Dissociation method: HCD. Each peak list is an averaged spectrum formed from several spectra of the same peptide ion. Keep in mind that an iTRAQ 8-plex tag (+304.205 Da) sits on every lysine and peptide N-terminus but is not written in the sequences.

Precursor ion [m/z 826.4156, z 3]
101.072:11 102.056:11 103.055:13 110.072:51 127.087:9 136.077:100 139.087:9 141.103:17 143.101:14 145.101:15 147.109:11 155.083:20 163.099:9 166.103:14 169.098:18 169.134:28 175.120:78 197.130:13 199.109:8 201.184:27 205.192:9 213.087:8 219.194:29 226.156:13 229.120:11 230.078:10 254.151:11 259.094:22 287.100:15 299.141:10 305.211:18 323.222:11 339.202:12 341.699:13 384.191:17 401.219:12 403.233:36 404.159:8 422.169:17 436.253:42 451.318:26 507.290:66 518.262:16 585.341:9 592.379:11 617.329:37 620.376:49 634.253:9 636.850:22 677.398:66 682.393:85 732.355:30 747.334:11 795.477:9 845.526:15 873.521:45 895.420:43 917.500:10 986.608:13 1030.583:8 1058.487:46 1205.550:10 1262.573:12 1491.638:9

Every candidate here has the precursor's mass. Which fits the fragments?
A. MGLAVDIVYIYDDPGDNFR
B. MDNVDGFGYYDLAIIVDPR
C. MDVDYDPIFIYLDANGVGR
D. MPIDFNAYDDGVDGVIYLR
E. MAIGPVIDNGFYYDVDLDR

Select E (MAIGPVIDNGFYYDVDLDR). Matches (b and y ions) = 3 for A, 2 for B, 4 for C, 2 for D and 16 for E.

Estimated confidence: 0.99
Identified fragments: 127.087 (GP-28 internal); 136.077 (immonium Y); 155.083 (GP internal); 169.134 (PV-28 internal); 175.120 (y1); 197.130 (PV internal); 229.120 (ID internal); 230.078 (DN internal); 254.151 (GPV internal); 287.100 (DNG internal); 305.211 (cleaved tag); 339.202 (AIGP internal); 403.233 (y3); 436.253 (b1); 507.290 (b2); 518.262 (y4); 592.379 (a3); 617.329 (y5); 620.376 (b3); 677.398 (b4); 732.355 (y6); 845.526 (a6); 873.521 (b6); 895.420 (y7); 986.608 (b7); 1058.487 (y8); 1205.550 (y9); 1262.573 (y10); 1491.638 (y12)